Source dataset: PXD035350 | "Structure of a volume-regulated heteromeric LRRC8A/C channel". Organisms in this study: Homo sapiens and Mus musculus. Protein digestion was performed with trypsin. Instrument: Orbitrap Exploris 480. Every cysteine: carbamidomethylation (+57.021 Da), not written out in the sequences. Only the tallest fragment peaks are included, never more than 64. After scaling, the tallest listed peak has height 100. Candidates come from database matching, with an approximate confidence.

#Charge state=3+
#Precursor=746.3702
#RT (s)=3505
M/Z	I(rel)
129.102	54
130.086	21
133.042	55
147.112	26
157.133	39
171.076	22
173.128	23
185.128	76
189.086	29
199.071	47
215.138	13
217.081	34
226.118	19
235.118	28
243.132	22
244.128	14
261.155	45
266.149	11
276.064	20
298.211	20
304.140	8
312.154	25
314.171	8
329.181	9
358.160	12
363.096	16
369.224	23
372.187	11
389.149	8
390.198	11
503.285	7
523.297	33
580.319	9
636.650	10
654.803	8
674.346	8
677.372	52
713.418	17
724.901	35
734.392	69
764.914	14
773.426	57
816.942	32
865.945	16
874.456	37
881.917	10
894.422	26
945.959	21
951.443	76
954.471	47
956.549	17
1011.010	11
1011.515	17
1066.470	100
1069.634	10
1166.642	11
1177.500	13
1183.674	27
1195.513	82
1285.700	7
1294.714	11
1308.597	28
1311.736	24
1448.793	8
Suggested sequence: ESLCDSPHQNLSRPLLENK
Match confidence: confident
Calculated monoisotopic mass: 2236.0906 Da | Mass error: -0.8 ppm | Matched intensity: 49% | Measured neutral mass: 2236.089 Da | Order not shown by the fragments: E1-S2, S12-R13, P14-L15
Identified fragments:
y1-H2O: 129.10
y1-NH3: 130.09
imm. C(cam): 133.04
y1: 147.11
a2: 189.09
b2-H2O: 199.07
b2: 217.08
y2-NH3: 244.13
y2: 261.16
b3-H2O: 312.15
internal CDS: 363.10
y3-H2O: 372.19
internal LCD: 389.15
y3: 390.20
y4: 503.29
y16(3+): 636.65
y17(3+): 674.35
y6: 713.42
y12(2+): 724.90
y13-NH3(2+): 764.91
y13(2+): 773.43
y14(2+): 816.94
y15-NH3(2+): 865.95
y15(2+): 874.46
y16-NH3(2+): 945.96
y16(2+): 954.47
y8: 956.55
y17(2+): 1011.01
y17(2+)+i: 1011.52
y9: 1069.63
y10-NH3: 1166.64
y10: 1183.67
y11-NH3: 1294.71
y11: 1311.74
y12: 1448.79